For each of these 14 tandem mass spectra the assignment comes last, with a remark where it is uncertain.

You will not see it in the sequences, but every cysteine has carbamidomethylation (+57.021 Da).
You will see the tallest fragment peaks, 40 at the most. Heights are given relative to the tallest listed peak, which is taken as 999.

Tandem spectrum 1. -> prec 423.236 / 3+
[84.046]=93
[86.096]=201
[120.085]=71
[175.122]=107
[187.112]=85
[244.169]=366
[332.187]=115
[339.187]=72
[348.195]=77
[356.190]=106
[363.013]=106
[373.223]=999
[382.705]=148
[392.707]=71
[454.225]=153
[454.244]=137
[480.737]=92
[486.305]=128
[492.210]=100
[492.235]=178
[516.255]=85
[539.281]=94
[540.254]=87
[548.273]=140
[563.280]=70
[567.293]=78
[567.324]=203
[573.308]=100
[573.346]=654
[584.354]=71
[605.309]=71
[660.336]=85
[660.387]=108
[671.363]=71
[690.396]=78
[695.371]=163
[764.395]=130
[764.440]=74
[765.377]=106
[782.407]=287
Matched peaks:
- 373.223: y3
- 187.112: y3++
- 486.305: y4
- 573.346: y5
- 454.225: b4
- 567.324: b5
- 695.371: b6
- 348.195: b6++
- 782.407: b7
- 356.190: y3-NH3
- 339.187: b6-H2O++
- 764.395: b7-H2O
- 765.377: b7-NH3
- 382.705: b7-H2O++
- 84.046: immonium Q-NH3
- 86.096: immonium L/I
Top candidate: (-17.03)-QKVDLQSLPTR (prob. 99%)
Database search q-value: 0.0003

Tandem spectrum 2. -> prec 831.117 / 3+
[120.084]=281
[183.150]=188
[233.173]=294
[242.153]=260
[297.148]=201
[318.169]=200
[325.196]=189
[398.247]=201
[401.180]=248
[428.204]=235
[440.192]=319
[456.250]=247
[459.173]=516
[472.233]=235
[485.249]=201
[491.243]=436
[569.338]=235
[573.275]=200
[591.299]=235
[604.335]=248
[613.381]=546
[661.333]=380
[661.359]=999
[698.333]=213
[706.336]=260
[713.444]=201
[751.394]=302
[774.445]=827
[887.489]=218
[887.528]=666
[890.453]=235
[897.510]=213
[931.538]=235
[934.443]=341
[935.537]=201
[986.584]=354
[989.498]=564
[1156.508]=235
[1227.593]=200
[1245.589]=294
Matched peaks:
- 491.243: y4
- 604.335: y5
- 661.359: y6
- 774.445: y7
- 887.528: y8
- 986.584: y9
- 706.336: b7
- 989.498: b10-H2O
- 242.153: int. LGA
- 120.084: immonium F
Top candidate: FLGATTDTTVLEANAVLLGIQESK (prob. 90%)
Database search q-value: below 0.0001

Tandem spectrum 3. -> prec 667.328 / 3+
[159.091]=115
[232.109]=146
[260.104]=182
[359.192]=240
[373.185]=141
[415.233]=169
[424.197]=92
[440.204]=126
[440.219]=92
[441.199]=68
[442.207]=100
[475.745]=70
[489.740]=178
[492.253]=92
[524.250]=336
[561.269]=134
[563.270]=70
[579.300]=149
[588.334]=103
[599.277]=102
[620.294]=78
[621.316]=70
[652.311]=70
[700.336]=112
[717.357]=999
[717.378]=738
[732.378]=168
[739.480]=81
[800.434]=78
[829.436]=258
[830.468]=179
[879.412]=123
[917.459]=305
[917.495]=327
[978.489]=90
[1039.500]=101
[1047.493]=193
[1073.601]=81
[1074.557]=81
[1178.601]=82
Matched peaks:
- 879.412: y10
- 440.219: y10++
- 978.489: y11
- 489.740: y11++
- 621.316: b6
- 1178.601: b13
- 717.357: y8-H2O
Top candidate: SISFSVGASSVVGSGGSSDKGK (prob. 60%); or other (prob. 40%)

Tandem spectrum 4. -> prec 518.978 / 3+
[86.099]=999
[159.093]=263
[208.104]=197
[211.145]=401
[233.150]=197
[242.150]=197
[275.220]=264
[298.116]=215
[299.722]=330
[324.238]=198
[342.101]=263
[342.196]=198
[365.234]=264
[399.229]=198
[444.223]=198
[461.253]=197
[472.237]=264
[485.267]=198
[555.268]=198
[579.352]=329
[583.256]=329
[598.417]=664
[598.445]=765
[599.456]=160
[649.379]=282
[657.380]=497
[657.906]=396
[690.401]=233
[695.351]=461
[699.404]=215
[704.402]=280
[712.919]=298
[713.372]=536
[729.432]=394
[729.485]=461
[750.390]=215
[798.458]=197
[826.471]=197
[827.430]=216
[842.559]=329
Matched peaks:
- 598.417: y5
- 299.722: y5++
- 365.234: y6++
- 842.559: y7
- 657.380: y11++
- 242.150: b2
- 713.372: b6
- 583.256: b5-NH3
- 695.351: b6-H2O
- 86.099: immonium L/I
- 159.093: immonium W
Top candidate: LQWGDILMPLLKK (prob. 90%)
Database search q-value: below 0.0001

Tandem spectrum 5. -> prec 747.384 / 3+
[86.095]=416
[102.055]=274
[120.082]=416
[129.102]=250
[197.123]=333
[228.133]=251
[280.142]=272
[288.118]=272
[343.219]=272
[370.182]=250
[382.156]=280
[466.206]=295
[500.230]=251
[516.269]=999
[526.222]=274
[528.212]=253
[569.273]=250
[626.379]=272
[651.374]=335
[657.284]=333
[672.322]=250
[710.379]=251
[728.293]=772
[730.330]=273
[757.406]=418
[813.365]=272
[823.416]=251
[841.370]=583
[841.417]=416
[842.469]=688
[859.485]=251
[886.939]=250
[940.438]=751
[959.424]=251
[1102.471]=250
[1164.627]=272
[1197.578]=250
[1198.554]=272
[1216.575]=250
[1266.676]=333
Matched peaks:
- 516.269: y5
- 528.212: b5
- 728.293: b7
- 841.370: b8
- 940.438: b9
- 129.102: y1-H2O
- 86.095: immonium L/I
- 102.055: immonium E
Top candidate: FDHGAEAIVPTLFNLVPNSAK (prob. 90%)
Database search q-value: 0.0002

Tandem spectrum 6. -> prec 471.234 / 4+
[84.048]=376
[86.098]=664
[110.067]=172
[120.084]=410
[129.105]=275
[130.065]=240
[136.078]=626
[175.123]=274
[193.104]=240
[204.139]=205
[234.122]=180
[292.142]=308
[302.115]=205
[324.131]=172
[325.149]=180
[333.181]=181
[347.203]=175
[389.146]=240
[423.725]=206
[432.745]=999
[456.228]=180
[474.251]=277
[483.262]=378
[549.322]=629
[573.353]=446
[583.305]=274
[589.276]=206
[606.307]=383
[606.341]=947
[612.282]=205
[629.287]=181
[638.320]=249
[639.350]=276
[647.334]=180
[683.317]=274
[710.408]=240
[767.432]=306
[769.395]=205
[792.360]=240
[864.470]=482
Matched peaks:
- 175.123: y1
- 710.408: y6
- 767.432: y7
- 864.470: y8
- 432.745: y8++
- 483.262: y9++
- 583.305: y11++
- 647.334: y12++
- 589.276: b5
- 423.725: y8-H2O++
- 474.251: y9-H2O++
- 638.320: y12-H2O++
- 456.228: b4-H2O
- 292.142: int. PGH
- 389.146: int. SWD
- 86.098: immonium L/I
Top candidate: LSSWDQAETPGHTPSLR (prob. 90%)
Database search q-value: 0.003

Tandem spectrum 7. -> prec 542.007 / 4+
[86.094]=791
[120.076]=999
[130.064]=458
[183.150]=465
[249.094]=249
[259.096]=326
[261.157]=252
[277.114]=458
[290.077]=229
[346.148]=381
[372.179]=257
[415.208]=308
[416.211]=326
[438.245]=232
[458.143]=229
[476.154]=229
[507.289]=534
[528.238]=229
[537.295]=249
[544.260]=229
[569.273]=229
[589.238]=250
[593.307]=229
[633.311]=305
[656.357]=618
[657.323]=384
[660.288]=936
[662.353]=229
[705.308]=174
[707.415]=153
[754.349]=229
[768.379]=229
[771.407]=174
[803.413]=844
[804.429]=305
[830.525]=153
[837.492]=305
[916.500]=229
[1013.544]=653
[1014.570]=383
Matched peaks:
- 415.208: y3
- 656.357: y5
- 803.413: y6
- 916.500: y7
- 1013.544: y8
- 507.289: y8++
- 589.238: b4
- 660.288: b5
- 458.143: int. CEW-H2O
- 476.154: int. CEW
- 86.094: immonium L/I
Top candidate: ICEWAFESEPLFLQHMK (prob. 90%)
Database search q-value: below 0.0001

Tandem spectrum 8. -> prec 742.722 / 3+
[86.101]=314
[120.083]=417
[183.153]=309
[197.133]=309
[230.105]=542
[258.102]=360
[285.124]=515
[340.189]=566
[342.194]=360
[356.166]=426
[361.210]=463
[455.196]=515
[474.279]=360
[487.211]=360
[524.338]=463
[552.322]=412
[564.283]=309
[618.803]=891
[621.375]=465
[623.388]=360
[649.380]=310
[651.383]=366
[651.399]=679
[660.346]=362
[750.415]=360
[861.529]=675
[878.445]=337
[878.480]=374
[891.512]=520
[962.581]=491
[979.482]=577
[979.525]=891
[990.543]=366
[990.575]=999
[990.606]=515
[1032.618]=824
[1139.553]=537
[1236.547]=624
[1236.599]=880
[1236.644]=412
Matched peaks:
- 474.279: y3
- 878.445: y6
- 979.482: y7
- 1139.553: y8
- 1236.599: y9
- 618.803: y9++
- 197.133: b2
- 651.383: b6
- 861.529: b8
- 990.575: b9
- 962.581: a9
- 340.189: int. PLE
- 552.322: int. PPFPL
- 120.083: immonium F
Top candidate: VPPFPLPLEPCTQEFLWR (prob. 90%)
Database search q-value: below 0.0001

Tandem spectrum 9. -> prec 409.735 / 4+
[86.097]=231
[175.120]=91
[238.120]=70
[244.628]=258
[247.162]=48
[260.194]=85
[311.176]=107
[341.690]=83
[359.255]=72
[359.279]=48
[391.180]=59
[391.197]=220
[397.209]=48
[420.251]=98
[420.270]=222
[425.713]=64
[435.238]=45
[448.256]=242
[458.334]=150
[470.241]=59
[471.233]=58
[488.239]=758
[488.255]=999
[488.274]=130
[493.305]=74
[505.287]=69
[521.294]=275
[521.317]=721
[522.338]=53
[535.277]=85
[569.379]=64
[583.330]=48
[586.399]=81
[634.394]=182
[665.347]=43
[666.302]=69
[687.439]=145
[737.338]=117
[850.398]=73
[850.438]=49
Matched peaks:
- 260.194: y2
- 458.334: y4
- 586.399: y5
- 687.439: y6
- 665.347: b7
- 397.209: b8++
- 425.713: b9++
- 86.097: immonium L/I
Top candidate: IATGHGQQGVTQVVLK (prob. 90%)
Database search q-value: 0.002

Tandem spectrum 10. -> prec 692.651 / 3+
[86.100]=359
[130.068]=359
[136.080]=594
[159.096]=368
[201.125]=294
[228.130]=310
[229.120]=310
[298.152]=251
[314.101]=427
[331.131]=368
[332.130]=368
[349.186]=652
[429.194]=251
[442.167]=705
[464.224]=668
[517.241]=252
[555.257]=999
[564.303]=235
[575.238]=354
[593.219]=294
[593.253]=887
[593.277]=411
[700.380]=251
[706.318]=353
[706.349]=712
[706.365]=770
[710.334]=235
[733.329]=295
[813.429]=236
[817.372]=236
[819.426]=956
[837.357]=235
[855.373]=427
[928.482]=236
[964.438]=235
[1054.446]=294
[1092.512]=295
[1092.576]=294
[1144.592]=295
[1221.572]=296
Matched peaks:
- 349.186: y3
- 593.253: y5
- 706.349: y6
- 819.426: y7
- 1092.512: y9
- 1221.572: y10
- 314.101: b3
- 442.167: b4
- 855.373: b7
- 575.238: y5-H2O
- 837.357: b7-H2O
- 86.100: immonium L/I
Top candidate: (-17.03)-QSDQINWESWLLEDSSR (prob. 90%)
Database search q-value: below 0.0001

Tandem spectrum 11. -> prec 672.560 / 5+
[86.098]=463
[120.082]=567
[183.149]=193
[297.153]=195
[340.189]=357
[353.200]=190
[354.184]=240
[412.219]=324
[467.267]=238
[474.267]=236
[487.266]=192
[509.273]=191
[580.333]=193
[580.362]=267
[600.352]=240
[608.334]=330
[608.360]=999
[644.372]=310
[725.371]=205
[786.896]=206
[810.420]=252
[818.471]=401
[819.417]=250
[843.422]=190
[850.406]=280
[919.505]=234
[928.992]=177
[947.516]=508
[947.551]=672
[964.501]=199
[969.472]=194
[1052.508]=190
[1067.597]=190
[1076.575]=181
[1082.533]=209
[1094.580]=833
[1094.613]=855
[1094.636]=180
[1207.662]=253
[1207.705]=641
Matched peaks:
- 786.896: y14++
- 843.422: y15++
- 412.219: b4
- 509.273: b5
- 608.334: b6
- 353.200: b7++
- 818.471: b8
- 947.516: b9
- 474.267: b9++
- 1094.580: b10
- 1207.662: b11
- 1076.575: b10-H2O
- 297.153: int. PAQ
- 86.098: immonium L/I
- 120.082: immonium F
Top candidate: KGPEPVPLEFIPAQGLLGRPGELCAQHFTLS (prob. 90%)
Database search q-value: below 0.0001

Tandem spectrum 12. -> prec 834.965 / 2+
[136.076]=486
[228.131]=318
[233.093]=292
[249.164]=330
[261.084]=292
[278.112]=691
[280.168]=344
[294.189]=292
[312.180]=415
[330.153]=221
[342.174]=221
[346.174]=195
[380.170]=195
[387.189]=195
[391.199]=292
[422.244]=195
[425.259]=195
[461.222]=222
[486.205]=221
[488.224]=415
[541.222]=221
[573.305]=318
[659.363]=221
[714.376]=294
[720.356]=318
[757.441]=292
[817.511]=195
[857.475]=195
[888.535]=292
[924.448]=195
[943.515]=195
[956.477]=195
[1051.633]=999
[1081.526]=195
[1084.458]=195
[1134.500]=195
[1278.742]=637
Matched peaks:
- 817.511: y7
- 1051.633: y9
- 1278.742: y11
- 278.112: b2
- 391.199: b3
- 261.084: b2-NH3
- 342.174: int. NIN
- 136.076: immonium Y
Top candidate: YNINIYAPTLLVFK (prob. 90%)
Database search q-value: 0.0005

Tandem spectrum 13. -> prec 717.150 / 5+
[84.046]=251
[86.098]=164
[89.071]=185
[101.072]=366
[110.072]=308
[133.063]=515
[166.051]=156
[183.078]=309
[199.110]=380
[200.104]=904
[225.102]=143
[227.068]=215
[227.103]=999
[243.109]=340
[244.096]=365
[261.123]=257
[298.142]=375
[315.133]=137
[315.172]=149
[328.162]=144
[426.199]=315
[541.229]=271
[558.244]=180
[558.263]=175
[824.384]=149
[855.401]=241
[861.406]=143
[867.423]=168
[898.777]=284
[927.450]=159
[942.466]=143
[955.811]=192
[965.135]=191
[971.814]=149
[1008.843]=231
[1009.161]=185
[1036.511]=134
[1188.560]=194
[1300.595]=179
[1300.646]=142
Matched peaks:
- 133.063: y1
- 261.123: y2
- 558.244: y5
- 200.104: b2
- 328.162: b3
- 1188.560: b21++
- 1300.595: b23++
- 1008.843: b27+++
- 243.109: y2-H2O
- 244.096: y2-NH3
- 315.133: y3-NH3
- 541.229: y5-NH3
- 183.078: b2-NH3
- 298.142: int. PEA
- 426.199: int. PEAQ
- 84.046: immonium E-H2O
- 86.098: immonium L/I
- 101.072: immonium Q
- 110.072: immonium H
Top candidate: AQQGPSAQGKPTYFREEEEEIHSPTLLPEAQN (prob. 60%); or other (prob. 40%)

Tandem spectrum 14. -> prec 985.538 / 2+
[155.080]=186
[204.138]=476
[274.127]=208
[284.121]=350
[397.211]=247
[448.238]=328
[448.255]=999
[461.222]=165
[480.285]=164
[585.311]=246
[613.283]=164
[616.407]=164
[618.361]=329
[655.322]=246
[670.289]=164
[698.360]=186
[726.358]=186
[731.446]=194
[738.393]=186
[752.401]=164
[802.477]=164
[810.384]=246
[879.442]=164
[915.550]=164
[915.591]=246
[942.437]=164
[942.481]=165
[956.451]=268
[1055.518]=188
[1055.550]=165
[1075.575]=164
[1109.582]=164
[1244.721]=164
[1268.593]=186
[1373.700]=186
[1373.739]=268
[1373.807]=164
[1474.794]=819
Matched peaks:
- 204.138: y2
- 448.255: y4
- 618.361: y6
- 731.446: y7
- 802.477: y8
- 915.550: y9
- 1244.721: y12
- 1474.794: y14
- 397.211: b4
- 726.358: b7
- 956.451: b9
- 1055.518: b10
- 155.080: int. PG
- 284.121: int. PGE
- 613.283: int. PGEVTE
Top candidate: LPGEVTETEVIALGLPFGK (prob. 99%)
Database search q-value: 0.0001

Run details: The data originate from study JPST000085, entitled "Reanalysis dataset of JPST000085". Origin (species): Homo sapiens. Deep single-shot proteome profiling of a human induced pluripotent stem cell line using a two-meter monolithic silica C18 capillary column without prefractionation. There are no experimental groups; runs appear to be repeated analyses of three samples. iPSC (585A1) protein digest analysed without prefractionation on a 2-m monolithic silica C18 capillary column, TripleTOF 5600; searched with ProteinPilot, X!Tandem and Comet against UniProt/Swiss-Prot human, 1% FDR. Protein digestion was performed with trypsin. Data were collected on TripleTOF 5600.